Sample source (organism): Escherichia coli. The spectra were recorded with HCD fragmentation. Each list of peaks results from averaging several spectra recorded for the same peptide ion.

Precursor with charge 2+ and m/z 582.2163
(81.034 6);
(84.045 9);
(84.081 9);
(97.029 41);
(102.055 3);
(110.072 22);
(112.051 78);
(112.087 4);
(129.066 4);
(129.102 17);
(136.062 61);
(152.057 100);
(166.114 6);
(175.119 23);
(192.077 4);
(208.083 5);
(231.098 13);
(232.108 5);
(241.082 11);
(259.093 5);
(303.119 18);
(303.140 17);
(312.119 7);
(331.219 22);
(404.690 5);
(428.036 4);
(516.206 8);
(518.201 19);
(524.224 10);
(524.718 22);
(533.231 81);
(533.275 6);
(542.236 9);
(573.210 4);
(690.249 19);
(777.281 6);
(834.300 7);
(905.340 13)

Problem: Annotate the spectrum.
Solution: {"518.20": "y_4", "690.25": "y_6", "777.28": "y_7", "834.30": "y_8", "905.34": "y_9", "259.09": "b_2", "129.10": "y_1-H2O", "241.08": "b_2-H2O", "312.12": "b_3-H2O", "102.06": "a_1", "231.10": "a_2", "533.23": "p-H3PO4^2+", "573.21": "p-H2O^2+", "84.05": "imm E-H2O", "84.08": "imm K-NH3"}

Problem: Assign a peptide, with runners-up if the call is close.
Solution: EEAGSGDGY(+79.97)AK
Estimated confidence: high, 99%

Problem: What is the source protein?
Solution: NAD(P) transhydrogenase subunit alpha (pntA, P07001), residues 218 to 228.

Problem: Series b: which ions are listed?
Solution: b2.

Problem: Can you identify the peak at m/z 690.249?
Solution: m/z 690.249 = y_6; the last 6 residues (GDGYAK), charge 1+.

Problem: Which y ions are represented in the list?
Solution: y4, y6, y7, y8 and y9.